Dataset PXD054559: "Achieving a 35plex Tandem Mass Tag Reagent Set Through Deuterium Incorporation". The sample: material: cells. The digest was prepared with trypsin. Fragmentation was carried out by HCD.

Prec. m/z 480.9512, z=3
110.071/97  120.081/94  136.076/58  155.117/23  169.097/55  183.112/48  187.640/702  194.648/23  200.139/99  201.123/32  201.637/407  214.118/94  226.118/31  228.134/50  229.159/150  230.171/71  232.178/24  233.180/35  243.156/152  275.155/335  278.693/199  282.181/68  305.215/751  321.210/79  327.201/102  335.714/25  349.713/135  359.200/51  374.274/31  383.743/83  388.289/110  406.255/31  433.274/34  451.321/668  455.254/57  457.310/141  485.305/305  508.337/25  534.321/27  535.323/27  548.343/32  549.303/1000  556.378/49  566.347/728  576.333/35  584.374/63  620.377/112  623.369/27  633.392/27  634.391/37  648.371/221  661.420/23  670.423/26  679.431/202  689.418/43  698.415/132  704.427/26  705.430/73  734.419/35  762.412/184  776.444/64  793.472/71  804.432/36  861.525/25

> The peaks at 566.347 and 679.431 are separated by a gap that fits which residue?
With a residue mass of 113.084, leucine or isoleucine (L/I) matches the gap of 113.084.

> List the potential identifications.
[+304.2071]-PM[+15.9949]VNLDK[+304.2071], probability 0.98

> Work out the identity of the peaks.
b2 (549.303); tag ion (305.215); y2 (566.347); y1 (451.321); b2-CH4SO (485.305); b3 (648.371); y3 (679.431); b4 (762.412); b4-CH4SO (698.415); a3 (620.377); int VNL (327.201); y4 (793.472); y4-NH3 (776.444); b3-CH4SO (584.374); a4 (734.419); a1 (374.274); y3-H2O (661.420)

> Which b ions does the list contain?
b2, b3 and b4.

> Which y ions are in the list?
y1, y2, y3 and y4.

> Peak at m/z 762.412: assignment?
Peak m/z 762.412 -> b4: the first 4 residues (PMVN), charge 1+.